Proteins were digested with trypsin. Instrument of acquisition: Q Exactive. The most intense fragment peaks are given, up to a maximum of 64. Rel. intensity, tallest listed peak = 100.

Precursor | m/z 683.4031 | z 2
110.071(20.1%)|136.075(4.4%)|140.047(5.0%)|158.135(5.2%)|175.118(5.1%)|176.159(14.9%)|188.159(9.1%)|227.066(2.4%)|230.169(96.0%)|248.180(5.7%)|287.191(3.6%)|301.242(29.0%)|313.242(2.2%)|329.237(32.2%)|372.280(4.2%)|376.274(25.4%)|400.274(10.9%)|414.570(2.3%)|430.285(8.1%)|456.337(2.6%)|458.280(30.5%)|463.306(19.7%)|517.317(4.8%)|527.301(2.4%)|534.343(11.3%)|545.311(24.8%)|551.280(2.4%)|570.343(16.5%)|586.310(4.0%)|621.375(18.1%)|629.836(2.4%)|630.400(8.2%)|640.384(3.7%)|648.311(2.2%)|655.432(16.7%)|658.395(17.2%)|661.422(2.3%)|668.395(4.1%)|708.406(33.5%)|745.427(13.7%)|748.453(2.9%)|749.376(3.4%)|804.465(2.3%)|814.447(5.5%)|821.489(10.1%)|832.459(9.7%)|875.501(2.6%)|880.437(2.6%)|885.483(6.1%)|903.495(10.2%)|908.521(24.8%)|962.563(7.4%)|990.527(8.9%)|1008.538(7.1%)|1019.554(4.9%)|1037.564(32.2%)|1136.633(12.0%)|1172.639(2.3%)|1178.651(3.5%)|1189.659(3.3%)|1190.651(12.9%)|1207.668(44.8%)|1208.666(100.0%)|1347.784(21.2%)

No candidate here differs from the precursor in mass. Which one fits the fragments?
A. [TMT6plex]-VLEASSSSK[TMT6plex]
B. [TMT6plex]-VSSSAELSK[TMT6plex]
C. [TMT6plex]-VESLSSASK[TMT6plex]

C fits best.

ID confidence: near certain, 99%
Assignments: 376.274 [y1] | 463.306 [y2] | 534.343 [y3] | 621.375 [y4] | 708.406 [y5] | 821.489 [y6] | 908.521 [y7] | 1037.564 [y8] | 329.237 [b1] | 458.280 [b2] | 545.311 [b3] | 658.395 [b4] | 745.427 [b5] | 832.459 [b6] | 903.495 [b7] | 990.527 [b8] | 804.465 [y6-NH3] | 1019.554 [y8-H2O] | 527.301 [b3-H2O] | 640.384 [b4-H2O] | 814.447 [b6-H2O] | 885.483 [b7-H2O] | 301.242 [a1] | 430.285 [a2] | 517.317 [a3] | 630.400 [a4] | 875.501 [a7] | 230.169 [cleaved tag]